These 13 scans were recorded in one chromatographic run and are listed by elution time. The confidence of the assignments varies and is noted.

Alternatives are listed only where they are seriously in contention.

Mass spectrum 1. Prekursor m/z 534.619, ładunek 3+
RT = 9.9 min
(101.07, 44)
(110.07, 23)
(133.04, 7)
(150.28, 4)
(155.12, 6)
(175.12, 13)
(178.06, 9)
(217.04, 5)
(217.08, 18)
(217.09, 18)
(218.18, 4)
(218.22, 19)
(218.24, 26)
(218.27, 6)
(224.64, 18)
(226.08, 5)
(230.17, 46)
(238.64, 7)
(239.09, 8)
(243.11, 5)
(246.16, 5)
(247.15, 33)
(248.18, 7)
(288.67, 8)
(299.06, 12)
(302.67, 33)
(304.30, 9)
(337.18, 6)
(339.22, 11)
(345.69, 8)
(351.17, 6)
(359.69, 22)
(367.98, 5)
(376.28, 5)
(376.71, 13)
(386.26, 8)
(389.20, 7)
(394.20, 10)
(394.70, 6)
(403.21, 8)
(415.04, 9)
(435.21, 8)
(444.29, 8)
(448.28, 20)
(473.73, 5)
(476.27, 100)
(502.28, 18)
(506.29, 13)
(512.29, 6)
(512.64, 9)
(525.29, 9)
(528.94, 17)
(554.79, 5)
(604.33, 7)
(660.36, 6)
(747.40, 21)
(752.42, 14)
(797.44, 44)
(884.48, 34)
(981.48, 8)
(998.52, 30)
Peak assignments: no assignments
Best candidate: not identified
Neutral mass: 1600.835 Da

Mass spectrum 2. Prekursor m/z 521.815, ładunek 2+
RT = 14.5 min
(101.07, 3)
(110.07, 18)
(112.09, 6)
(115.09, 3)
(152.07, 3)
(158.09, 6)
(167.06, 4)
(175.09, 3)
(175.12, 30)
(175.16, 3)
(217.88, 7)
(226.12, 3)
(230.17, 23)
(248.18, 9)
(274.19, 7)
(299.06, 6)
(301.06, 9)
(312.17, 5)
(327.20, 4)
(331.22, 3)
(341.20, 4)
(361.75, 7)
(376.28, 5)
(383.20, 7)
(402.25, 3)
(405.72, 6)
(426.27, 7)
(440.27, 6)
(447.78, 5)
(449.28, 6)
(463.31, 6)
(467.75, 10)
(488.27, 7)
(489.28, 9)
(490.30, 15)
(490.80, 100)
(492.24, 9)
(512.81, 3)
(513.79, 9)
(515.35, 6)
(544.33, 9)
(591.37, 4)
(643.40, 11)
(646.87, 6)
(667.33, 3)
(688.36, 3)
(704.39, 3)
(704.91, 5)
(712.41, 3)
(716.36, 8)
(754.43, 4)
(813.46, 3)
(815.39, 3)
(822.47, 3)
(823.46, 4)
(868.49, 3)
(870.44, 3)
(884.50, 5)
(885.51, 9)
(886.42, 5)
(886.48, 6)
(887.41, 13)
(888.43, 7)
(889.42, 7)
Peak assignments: 175.12 y1 +R; 712.41 y6; 331.22 b1 +[TMT6plex]-T; 402.25 b2 +A; 643.40 b4 +LQ; 158.09 y1-NH3; 383.20 y3-NH3; 512.81 precursor-H2O^2; 101.07 immonium Q; 112.09 immonium R-NH3; 230.17 tag ion
Best candidate: [TMT6plex]-TALQPQR (prob. 0.65)
Neutral mass: 1041.615 Da

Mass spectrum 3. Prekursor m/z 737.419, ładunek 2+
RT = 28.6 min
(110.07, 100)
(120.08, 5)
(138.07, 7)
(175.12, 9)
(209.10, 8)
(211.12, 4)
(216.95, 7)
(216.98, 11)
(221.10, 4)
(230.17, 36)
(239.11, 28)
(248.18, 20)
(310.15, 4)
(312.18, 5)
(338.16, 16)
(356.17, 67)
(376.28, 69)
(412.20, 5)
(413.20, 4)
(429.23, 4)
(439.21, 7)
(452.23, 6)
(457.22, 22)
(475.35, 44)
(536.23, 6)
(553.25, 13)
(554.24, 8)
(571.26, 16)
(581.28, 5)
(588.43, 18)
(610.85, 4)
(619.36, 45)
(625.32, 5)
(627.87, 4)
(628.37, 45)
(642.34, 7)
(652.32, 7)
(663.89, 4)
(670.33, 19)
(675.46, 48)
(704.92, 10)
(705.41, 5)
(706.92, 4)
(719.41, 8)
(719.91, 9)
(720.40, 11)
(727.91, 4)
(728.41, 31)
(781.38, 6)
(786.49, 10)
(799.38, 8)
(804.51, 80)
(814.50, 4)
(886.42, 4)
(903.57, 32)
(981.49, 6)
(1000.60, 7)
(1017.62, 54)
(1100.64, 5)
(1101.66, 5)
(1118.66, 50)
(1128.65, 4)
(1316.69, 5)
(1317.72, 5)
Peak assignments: 376.28 y1 +K[TMT6plex]; 475.35 y2 +V; 588.43 y3 +L; 675.46 y4 +S; 804.51 y5 +E; 903.57 y6 +V; 1017.62 y7 +N; 1118.66 y8 +T; 628.37 y9^2 +H; 663.89 y10^2 +A; 356.17 b3 +FAH; 457.22 b4 +T; 571.26 b5 +N; 670.33 b6 +V; 799.38 b7 +E; 786.49 y5-H2O; 619.36 y9-H2O^2; 338.16 b3-H2O; 439.21 b4-H2O; 553.25 b5-H2O; 554.24 b5-NH3; 652.32 b6-H2O; 642.34 a6; 728.41 precursor-H2O^2; 209.10 internal AH; 211.12 internal HT-CO; 221.10 internal HT-H2O; 239.11 internal HT; 310.15 internal AHT; 452.23 internal HTNV; 110.07 immonium H; 120.08 immonium F; 230.17 tag ion
Best candidate: FAHTNVESLVK[TMT6plex] (prob. 0.99)
Chemical formula: C64[13C]4H109N16[15N]O19; Backbone bonds with an ion: 10 of 10; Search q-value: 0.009; Taxon: Rattus norvegicus; Neutral mass: 1472.823 Da

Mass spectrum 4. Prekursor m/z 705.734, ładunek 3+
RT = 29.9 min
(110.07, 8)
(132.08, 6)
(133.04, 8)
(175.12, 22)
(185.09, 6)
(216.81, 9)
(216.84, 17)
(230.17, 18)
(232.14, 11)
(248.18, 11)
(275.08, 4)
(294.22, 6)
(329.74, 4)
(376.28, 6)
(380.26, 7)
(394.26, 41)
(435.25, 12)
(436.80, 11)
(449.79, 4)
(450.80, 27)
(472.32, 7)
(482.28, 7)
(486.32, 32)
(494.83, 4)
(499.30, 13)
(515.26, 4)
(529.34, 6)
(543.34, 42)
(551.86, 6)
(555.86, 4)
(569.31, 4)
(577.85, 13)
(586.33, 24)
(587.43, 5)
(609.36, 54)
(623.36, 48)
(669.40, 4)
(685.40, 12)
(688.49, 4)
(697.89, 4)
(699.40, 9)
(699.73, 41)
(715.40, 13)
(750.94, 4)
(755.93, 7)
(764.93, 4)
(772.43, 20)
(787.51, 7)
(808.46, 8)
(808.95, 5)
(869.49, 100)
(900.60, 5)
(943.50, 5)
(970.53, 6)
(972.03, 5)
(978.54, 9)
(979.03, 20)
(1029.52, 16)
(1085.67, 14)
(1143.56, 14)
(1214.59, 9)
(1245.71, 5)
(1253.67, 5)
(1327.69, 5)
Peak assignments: 175.12 y1 +R; 499.30 y4 +PNL; 586.33 y5 +S; 685.40 y6 +V; 772.43 y7 +S; 869.49 y8 +P; 435.25 y8^2; 1029.52 y9 +C[Carbamidomethyl]; 515.26 y9^2; 1143.56 y10 +N; 1214.59 y11 +A; 1327.69 y12 +L; 587.43 b1 +[TMT6plex]-K[TMT6plex]; 294.22 b1^2; 329.74 b2^2 +A; 787.51 b3 +E; 394.26 b3^2; 900.60 b4 +L; 450.80 b4^2; 486.32 b5^2 +A; 1085.67 b6 +N; 543.34 b6^2; 1245.71 b7 +C[Carbamidomethyl]; 623.36 b7^2; 715.40 b9^2 +PS; 764.93 b10^2 +V; 808.46 b11^2 +S; 970.53 b14^2 +PNL; 482.28 y4-NH3; 569.31 y5-NH3; 755.93 b10-H2O^2; 699.40 precursor-H2O^3; 699.73 precursor-NH3^3; 185.09 internal PS; 275.08 internal NC[Carbamidomethyl]; 133.04 immonium C(cam); 230.17 tag ion
Best candidate: [TMT6plex]-K[TMT6plex]AELANC[Carbamidomethyl]PSVSPNLR via the M+1 peak (prob. 0.99)
Chemical formula: C85[13C]8H158N24[15N]2O27S; Backbone bonds with an ion: 12 of 14; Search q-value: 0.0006; Taxon: Rattus norvegicus; Neutral mass: 2114.180 Da (M+1 peak)

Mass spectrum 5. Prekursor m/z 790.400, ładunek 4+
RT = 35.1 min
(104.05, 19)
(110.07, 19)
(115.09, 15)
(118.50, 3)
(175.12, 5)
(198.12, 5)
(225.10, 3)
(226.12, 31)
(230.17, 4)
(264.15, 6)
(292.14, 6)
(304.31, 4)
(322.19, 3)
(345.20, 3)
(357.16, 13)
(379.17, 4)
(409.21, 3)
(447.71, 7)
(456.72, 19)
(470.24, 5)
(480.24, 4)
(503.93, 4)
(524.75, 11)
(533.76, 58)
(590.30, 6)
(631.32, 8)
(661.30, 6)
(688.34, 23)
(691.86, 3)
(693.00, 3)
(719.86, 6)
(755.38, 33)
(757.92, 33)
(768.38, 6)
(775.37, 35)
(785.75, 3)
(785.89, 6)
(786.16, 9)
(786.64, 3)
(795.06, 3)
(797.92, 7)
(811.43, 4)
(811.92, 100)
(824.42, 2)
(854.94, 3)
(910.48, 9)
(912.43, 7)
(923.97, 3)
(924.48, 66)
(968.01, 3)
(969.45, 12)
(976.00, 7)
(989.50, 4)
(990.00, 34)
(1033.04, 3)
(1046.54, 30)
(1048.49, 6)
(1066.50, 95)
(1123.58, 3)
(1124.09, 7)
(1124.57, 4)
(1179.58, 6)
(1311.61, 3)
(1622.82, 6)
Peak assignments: 175.12 y1 +R; 631.32 y6; 688.34 y7 +G; 775.37 y8 +S; 912.43 y9 +H; 456.72 y9^2; 969.45 y10 +G; 1066.50 y11 +P; 533.76 y11^2; 1179.58 y12 +L; 590.30 y12^2; 768.38 y15^2 +PQM; 345.20 b1 +[TMT6plex]-D; 661.30 b4 +NSD; 409.21 b5^2 +R; 719.86 b11^2; 755.38 b12^2 +A; 1622.82 b13 +L; 811.92 b13^2; 924.48 b15^2 +PQ; 990.00 b16^2 +M; 1046.54 b17^2 +L; 1123.58 b19^2 +PG; 447.71 y9-H2O^2; 1048.49 y11-H2O; 524.75 y11-H2O^2; 785.89 precursor-NH3^4; 198.12 internal PQ-CO; 225.10 internal HS; 226.12 internal PQ; 292.14 internal PGH; 357.16 internal PQM; 379.17 internal PGHS; 470.24 internal LPQM; 104.05 immonium M; 110.07 immonium H; 230.17 tag ion; 1124.09 b19^2 M+1
Best candidate: [TMT6plex]-DNSDRPPLQEGALPQMLPGHSGPSGTNR via the M+1 peak (prob. 0.99)
Chemical formula: C129[13C]4H214N41[15N]O45S; Backbone bonds with an ion: 15 of 27; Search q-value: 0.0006; Neutral mass: 3157.571 Da (M+1 peak)

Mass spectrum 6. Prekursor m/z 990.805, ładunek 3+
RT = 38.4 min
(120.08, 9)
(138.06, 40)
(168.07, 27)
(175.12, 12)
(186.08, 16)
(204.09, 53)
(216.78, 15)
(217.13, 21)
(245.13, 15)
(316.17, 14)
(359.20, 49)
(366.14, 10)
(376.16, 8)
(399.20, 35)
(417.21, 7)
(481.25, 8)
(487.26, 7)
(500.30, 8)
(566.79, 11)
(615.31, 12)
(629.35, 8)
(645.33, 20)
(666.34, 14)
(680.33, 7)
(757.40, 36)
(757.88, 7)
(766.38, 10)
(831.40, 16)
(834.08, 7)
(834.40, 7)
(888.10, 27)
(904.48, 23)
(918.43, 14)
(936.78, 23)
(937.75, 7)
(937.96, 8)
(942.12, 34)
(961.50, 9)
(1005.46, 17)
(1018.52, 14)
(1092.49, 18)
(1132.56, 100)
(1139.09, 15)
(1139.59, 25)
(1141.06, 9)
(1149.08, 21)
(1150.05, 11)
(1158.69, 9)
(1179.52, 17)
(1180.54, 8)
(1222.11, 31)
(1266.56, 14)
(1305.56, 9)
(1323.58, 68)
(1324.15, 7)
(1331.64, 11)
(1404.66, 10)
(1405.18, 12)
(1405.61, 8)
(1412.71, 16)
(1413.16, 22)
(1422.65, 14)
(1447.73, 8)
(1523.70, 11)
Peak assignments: 175.12 y1 +R; 359.20 y3 +PS; 487.26 y4 +Q; 645.33 y6 +GT; 831.40 y8 +GE; 918.43 y9 +S; 1005.46 y10 +S; 1092.49 y11 +S; 1179.52 y12 +S; 1266.56 y13 +S; 1323.58 y14 +G; 1422.65 y15 +V; 1523.70 y16 +T; 500.30 b3 +[TMT6plex]-AAQ; 629.35 b4 +E; 904.48 b6 +QF; 961.50 b7 +G; 1018.52 b8 +G; 1132.56 b9 +N; 1305.56 y14-H2O; 217.13 internal PF-CO; 245.13 internal PF; 316.17 internal PFA; 376.16 internal FGGN; 417.21 internal PFAT; 120.08 immonium F
Best candidate: [TMT6plex]-AAQEQFGGNPFATVGSSSSSGEGTQPSR (prob. 0.99)
Chemical formula: C121[13C]4H193N36[15N]O47; Backbone bonds with an ion: 19 of 27; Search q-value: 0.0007; Taxon: Rattus norvegicus; Neutral mass: 2969.393 Da

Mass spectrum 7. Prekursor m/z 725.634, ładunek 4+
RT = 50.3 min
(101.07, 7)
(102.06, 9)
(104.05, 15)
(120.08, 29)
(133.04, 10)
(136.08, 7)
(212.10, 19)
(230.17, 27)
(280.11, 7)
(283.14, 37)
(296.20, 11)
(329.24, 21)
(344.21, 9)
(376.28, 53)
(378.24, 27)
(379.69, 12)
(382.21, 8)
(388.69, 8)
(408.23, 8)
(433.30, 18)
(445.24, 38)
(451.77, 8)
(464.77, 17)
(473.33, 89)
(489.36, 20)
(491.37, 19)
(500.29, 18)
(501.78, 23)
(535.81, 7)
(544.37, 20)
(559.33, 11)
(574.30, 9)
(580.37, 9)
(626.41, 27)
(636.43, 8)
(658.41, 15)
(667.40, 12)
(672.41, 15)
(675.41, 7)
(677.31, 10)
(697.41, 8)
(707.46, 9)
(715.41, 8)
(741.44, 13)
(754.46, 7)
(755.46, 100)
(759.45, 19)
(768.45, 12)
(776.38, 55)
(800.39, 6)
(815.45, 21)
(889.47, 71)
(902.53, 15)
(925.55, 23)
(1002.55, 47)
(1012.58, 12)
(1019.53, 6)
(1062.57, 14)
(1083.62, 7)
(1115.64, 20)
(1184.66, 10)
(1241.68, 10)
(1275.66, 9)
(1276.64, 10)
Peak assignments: 715.41 y6; 925.55 y8 +PL; 1012.58 y9 +S; 1083.62 y10 +A; 1241.68 y12 +SA; 559.33 b3 +[TMT6plex]-ISE; 672.41 b4 +I; 759.45 b5 +S; 1019.53 b7 +ME; 1276.64 b10 +GAE; 741.44 b5-H2O; 101.07 immonium Q; 102.06 immonium E; 104.05 immonium M; 230.17 tag ion
Best candidate: [TMT6plex]-ISEISMEGAEPGQVSAASPLANLIER via the M+1 peak (prob. 0.90)
Chemical formula: C121[13C]4H209N32[15N]O43S; Backbone bonds with an ion: 10 of 25; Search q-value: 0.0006; Neutral mass: 2898.507 Da (M+1 peak)

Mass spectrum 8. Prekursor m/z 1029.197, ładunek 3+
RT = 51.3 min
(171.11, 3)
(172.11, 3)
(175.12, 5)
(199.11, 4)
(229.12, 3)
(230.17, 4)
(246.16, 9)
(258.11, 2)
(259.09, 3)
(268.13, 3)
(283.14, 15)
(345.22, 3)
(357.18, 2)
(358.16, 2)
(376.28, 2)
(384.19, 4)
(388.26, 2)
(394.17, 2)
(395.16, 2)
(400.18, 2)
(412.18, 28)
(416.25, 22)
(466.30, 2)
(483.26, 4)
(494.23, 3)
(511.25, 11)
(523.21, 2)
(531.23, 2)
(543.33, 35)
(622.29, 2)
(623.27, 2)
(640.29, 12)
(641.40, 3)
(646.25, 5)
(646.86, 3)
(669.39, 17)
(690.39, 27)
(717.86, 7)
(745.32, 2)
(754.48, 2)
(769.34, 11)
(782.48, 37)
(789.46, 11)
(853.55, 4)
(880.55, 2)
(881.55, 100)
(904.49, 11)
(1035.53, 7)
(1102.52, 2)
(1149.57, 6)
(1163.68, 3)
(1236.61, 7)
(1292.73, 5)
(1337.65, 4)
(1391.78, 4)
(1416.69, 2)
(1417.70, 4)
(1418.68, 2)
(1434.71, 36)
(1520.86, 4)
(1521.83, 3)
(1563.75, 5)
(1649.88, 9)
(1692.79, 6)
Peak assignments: 175.12 y1 +R; 246.16 y2 +A; 345.22 y3 +V; 543.33 y5 +PT; 690.39 y6 +F; 789.46 y7 +V; 904.49 y8 +D; 1035.53 y9 +M; 1149.57 y10 +N; 1236.61 y11 +S; 1337.65 y12 +T; 1434.71 y13 +P; 717.86 y13^2; 1563.75 y14 +E; 1692.79 y15 +E; 416.25 b1 +[TMT6plex]-W; 669.39 b4 +PGV; 782.48 b5 +I; 881.55 b6 +V; 1163.68 b9 +PGQ; 1292.73 b10 +E; 1391.78 b11 +V; 1649.88 b13 +EE; 1416.69 y13-H2O; 388.26 a1; 641.40 a4; 754.48 a5; 853.55 a6; 171.11 internal VA; 199.11 internal PT; 229.12 internal EV; 258.11 internal QE; 259.09 internal EE; 283.14 internal PGQ; 357.18 internal QEV; 358.16 internal EVE; 400.18 internal PTSN; 412.18 internal PGQE; 466.30 internal PGVIV; 511.25 internal PGQEV; 531.23 internal PTSNM; 640.29 internal PGQEVE; 646.25 internal PTSNMD; 230.17 tag ion
Best candidate: [TMT6plex]-WPGVIVPGQEVEEPTSNMDVFPTVAR via the M+2 peak (prob. 0.99)
Chemical formula: C136[13C]4H216N33[15N]O42S; Backbone bonds with an ion: 20 of 25; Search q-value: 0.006; Taxon: Rattus norvegicus; Neutral mass: 3084.569 Da (M+2 peak)

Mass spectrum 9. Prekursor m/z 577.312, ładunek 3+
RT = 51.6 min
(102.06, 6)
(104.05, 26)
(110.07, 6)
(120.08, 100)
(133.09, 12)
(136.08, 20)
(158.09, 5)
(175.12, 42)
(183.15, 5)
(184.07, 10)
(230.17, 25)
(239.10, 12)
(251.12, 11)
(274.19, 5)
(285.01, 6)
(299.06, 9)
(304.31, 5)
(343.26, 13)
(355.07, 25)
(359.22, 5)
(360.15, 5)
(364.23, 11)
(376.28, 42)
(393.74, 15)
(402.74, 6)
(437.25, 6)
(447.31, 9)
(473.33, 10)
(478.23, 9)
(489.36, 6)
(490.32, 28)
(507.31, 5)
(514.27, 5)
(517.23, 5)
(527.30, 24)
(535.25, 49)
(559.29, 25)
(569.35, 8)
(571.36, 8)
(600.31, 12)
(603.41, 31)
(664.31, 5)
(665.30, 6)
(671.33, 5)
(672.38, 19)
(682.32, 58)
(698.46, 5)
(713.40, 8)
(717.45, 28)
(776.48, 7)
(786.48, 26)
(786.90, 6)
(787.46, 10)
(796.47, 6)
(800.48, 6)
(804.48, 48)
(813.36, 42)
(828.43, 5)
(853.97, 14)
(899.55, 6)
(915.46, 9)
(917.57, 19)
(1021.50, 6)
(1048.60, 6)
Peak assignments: 175.12 y1 +R; 478.23 y4 +TSD; 535.25 y5 +G; 682.32 y6 +F; 813.36 y7 +M; 343.26 b1 +[TMT6plex]-I; 490.32 b2 +F; 603.41 b3 +L; 717.45 b4 +N; 804.48 b5 +S; 917.57 b6 +L; 158.09 y1-NH3; 360.15 y3-NH3; 517.23 y5-H2O; 664.31 y6-H2O; 787.46 b5-NH3; 899.55 b6-H2O; 776.48 a5; 104.05 immonium M; 120.08 immonium F; 230.17 tag ion
Best candidate: [TMT6plex]-IFLNSLMFGTSDR (prob. 0.75)
Neutral mass: 1728.914 Da

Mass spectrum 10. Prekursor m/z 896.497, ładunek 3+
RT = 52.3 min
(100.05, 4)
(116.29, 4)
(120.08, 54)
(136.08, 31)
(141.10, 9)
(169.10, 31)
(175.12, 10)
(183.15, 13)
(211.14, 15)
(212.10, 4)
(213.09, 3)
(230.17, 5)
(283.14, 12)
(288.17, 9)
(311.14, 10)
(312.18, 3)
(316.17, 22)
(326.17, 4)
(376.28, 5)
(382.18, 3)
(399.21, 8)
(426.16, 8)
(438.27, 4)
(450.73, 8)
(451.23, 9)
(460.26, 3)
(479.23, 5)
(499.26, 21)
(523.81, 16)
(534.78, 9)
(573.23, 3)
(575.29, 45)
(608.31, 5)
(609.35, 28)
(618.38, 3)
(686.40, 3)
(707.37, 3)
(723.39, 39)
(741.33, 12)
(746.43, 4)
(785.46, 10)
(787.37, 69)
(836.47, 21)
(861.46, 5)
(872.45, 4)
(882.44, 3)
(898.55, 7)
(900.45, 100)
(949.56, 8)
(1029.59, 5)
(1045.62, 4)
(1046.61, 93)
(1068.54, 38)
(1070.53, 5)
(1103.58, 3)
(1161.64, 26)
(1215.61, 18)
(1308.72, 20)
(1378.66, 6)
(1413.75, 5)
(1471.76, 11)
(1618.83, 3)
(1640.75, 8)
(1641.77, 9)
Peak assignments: 376.28 y1 +K[TMT6plex]; 618.38 y3 +QN; 746.43 y4 +Q; 861.46 y5 +N[Deamidated]; 1103.58 y7 +EL; 1413.75 y10 +PNV; 707.37 y10^2; 686.40 b4; 785.46 b5 +V; 898.55 b6 +L; 1045.62 b7 +F; 120.08 immonium F; 230.17 tag ion
Best candidate: [TMT6plex]-DIVEVLFTQPNVELN[Deamidated]QQNK[TMT6plex] (prob. 0.65)
Neutral mass: 2686.469 Da

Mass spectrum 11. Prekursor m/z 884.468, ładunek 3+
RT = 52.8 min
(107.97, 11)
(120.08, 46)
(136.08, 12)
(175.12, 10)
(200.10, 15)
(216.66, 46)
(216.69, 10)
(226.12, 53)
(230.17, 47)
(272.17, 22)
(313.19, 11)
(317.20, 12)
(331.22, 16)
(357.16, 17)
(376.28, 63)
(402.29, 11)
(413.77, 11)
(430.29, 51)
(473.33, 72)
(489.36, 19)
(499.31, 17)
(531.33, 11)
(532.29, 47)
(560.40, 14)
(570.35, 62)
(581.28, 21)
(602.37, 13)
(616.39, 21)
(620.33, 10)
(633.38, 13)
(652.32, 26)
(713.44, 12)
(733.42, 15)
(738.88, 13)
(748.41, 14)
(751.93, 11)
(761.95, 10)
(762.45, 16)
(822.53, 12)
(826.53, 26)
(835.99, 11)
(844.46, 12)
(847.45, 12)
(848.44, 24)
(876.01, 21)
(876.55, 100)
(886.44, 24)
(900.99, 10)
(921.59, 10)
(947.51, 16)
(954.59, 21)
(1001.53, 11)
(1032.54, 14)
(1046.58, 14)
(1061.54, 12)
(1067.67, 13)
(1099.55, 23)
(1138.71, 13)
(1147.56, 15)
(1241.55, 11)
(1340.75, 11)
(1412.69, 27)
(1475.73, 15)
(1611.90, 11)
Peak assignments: 175.12 y1 +R; 272.17 y2 +P; 317.20 b1 +[TMT6plex]-S; 430.29 b2 +L; 616.39 b4 +VS; 713.44 b5 +P; 826.53 b6 +I; 402.29 a2; 230.17 tag ion
Best candidate: [TMT6plex]-SLVSPIPSPTGTISVPN[Deamidated]SC[Carbamidomethyl]PASPR (prob. 0.50); else [TMT6plex]-SLVSPIPSPTGTISVPNSC[Carbamidomethyl]PASPR via the M+1 peak (prob. 0.10)
Deamidation and a 13C precursor both add about 1 Da.
Neutral mass: 2650.382 Da

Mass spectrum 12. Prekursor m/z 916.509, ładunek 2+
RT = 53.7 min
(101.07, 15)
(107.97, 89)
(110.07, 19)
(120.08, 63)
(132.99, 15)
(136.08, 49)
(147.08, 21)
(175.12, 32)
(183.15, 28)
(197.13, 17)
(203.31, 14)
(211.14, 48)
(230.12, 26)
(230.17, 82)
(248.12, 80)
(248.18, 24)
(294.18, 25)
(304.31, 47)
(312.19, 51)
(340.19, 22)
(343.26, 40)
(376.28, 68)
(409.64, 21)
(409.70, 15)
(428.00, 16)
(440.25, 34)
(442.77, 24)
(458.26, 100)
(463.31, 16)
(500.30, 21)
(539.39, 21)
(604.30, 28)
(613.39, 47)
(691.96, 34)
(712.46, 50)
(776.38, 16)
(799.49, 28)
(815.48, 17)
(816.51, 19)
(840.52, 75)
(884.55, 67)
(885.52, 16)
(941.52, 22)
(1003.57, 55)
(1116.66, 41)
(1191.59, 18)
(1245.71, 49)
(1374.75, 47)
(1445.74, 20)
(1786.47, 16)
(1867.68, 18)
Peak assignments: 147.08 y1 +Q; 248.12 y2 +T; 458.26 y4 +PL; 500.30 b3 +[TMT6plex]-AQA; 613.39 b4 +L; 712.46 b5 +V; 840.52 b6 +Q; 1003.57 b7 +Y; 1116.66 b8 +L; 1245.71 b9 +E; 1374.75 b10 +E; 230.12 y2-H2O; 440.25 y4-H2O; 294.18 internal PLT-H2O; 312.19 internal PLT; 340.19 internal EPL; 101.07 immonium Q; 136.08 immonium Y; 230.17 tag ion
Best candidate: [TMT6plex]-AQALVQYLEEPLTQ (prob. 0.99)
Chemical formula: C80[13C]4H135N18[15N]O26; Backbone bonds with an ion: 10 of 13; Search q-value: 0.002; Taxon: Rattus norvegicus; Neutral mass: 1831.003 Da

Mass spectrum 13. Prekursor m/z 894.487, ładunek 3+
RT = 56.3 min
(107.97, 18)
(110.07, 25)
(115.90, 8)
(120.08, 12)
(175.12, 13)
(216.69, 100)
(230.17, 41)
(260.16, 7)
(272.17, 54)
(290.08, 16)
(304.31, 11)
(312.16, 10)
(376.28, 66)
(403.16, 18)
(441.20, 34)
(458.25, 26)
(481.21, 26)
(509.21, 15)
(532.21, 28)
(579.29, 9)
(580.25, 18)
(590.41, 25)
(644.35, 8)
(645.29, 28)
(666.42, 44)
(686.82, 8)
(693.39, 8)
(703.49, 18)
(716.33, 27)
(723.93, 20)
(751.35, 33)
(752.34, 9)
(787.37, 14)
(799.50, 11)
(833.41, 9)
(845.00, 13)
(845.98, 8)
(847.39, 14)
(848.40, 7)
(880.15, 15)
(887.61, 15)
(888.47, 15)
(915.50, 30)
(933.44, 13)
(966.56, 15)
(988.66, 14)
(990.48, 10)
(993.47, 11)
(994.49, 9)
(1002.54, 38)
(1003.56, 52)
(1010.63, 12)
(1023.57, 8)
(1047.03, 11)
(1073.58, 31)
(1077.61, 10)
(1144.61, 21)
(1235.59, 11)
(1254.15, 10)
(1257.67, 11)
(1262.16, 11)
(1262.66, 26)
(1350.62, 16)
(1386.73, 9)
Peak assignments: no assignments
Best candidate: unknown
Neutral mass: 2680.439 Da

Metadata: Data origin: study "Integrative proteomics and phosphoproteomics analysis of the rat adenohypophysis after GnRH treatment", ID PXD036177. Sampled organism(s): Rattus norvegicus. The sample: material: adenohypophysis; multiplexed conditions: negative control and GnRH (gonadorelin) treated. The protease here was trypsin. Instrument: Q Exactive HF, HCD.